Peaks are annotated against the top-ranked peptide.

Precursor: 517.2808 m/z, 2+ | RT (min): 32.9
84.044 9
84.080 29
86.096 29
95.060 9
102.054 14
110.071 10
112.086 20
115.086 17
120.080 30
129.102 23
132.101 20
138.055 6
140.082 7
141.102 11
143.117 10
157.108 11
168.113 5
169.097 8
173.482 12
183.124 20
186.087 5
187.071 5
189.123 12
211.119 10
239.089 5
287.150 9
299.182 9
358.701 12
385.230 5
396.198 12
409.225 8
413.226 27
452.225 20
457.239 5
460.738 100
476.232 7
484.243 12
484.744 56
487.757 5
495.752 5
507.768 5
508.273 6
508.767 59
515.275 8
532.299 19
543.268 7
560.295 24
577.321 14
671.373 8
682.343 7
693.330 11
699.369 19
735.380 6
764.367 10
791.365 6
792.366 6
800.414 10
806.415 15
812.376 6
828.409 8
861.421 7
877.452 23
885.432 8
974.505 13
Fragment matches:
mz,ion
132.101,y1 +L
189.123,y2 +G
735.380,y6
806.415,y7 +A
877.452,y8 +A
299.182,b3 +RAA
413.226,b4 +N
560.295,b5 +F
358.701,b6^2 +R
457.239,y4-NH3
211.119,b2-NH3
396.198,b4-NH3
543.268,b5-NH3
699.369,b6-NH3
828.409,b7-NH3
885.432,b8-NH3
385.230,a4
532.299,a5
508.273,precursor-H2O^2
508.767,precursor-NH3^2
84.044,immonium E-H2O
86.096,immonium L/I
102.054,immonium E
112.086,immonium R-NH3
120.080,immonium F
Best match: RAANFREGL
Conf.: 0.99
Other candidates: none
Elemental formula: C44H72N16O13
Calculated mass: 1032.5465 Da
Share of listed intensity explained: 44%
Bonds covered: 8 of 8
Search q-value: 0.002
Protein match: Aryl hydrocarbon receptor (AHR, P35869)
Organism: Homo sapiens

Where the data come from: This sample is of Homo sapiens origin. The peptides were analyzed without enzymatic digestion. The instrument in this experiment was Orbitrap Fusion; ions were fragmented by HCD.